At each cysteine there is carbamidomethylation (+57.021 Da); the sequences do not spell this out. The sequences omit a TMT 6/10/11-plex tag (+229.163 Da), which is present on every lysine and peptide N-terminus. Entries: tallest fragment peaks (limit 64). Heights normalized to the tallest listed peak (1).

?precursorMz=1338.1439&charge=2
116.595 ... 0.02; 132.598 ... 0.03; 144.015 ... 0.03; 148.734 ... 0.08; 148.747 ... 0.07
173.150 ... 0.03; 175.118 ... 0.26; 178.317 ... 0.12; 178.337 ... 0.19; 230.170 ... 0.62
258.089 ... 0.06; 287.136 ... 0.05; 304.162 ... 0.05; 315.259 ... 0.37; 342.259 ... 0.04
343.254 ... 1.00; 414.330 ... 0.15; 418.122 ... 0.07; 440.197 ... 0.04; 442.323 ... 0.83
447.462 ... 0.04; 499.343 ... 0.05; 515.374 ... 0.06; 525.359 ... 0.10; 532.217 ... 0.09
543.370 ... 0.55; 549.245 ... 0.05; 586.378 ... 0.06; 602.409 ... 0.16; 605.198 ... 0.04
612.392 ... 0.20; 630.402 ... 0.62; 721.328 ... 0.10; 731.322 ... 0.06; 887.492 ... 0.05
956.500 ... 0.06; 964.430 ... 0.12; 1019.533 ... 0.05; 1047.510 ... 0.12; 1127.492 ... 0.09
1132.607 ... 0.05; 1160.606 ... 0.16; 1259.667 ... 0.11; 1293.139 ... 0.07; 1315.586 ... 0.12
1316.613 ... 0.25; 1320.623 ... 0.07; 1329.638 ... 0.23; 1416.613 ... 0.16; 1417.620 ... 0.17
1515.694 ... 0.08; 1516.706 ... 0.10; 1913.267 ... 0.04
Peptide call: LVTSPCCIVTSTYGWTANMER
How sure: almost certain
Formula: C112[13C]4H184N29[15N]O36S3
Explained intensity: 83%
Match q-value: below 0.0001
Protein: Heat shock protein HSP 90-alpha (HSP90AA1, P07900)
Residues: 592-612
Observed mass: 2674.273 Da
Fragment annotation:
175.12 y1
230.17 intact tag
258.09 internal PC
287.14 y2-NH3
304.16 y2
315.26 a1
343.25 b1
414.33 a2
418.12 internal PCC
442.32 b2
515.37 a3
525.36 b3-H2O
532.22 y4-NH3
543.37 b3
549.25 y4
602.41 a4
612.39 b4-H2O
630.40 b4
721.33 y6
731.32 internal PCCIVT
887.49 b6
964.43 y8
1047.51 b7
1127.49 y9
1132.61 a8
1160.61 b8
1259.67 b9
1315.59 y11
1329.64 precursor-NH3++
1416.61 y12
1417.62 y12 13C
1515.69 y13
1516.71 y13 13C

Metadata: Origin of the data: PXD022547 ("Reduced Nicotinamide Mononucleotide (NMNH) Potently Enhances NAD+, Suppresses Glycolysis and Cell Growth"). The sample was prepared from Homo sapiens. Sample details: material: cultured cells. Digest: trypsin. Instrument and fragmentation method: Orbitrap Fusion Lumos, HCD.